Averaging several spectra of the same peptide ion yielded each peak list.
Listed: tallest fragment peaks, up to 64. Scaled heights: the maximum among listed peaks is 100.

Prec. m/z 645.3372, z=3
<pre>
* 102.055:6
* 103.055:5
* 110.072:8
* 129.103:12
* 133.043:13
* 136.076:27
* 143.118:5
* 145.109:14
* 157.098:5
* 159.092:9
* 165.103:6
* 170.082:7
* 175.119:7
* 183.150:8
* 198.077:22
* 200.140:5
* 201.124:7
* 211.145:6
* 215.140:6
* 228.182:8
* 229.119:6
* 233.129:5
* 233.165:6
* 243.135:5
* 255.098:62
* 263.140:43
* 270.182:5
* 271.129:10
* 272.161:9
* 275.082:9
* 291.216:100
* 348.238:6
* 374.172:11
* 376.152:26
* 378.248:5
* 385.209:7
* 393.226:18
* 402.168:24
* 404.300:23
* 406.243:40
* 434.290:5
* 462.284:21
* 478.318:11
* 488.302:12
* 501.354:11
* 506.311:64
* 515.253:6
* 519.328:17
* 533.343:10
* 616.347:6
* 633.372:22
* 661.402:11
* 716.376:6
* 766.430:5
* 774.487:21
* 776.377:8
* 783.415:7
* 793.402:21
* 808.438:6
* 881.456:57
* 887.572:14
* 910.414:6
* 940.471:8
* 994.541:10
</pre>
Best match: (+144.10)-FTLPYDLFC(+57.02)NIDK(+144.10)
Est. probability: 99%
Monoisotopic mass: 1932.9899 Da
Residues the ladder does not order: F1-T2, P4-Y5
Peak labels: y1 291.216, b3 506.311, b6 881.456, y2 406.243, imm(Y) 136.076, internal PYD 376.152, y4 633.372, y5 793.402, b2 393.226, y3 519.328, intact tag 145.109, imm(C(cam)) 133.043, b3-H2O 488.302, a3 478.318, b7 994.541, internal C(+57.02)N 275.082, internal LP-CO 183.150, y6 940.471, y5-NH3 776.377, internal DL-CO 201.124, internal TL 215.140, y4-NH3 616.347, internal DL 229.119, internal LP 211.145, b5 766.430

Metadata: Source organism: Plasmodium falciparum. Fragmentation mode: HCD.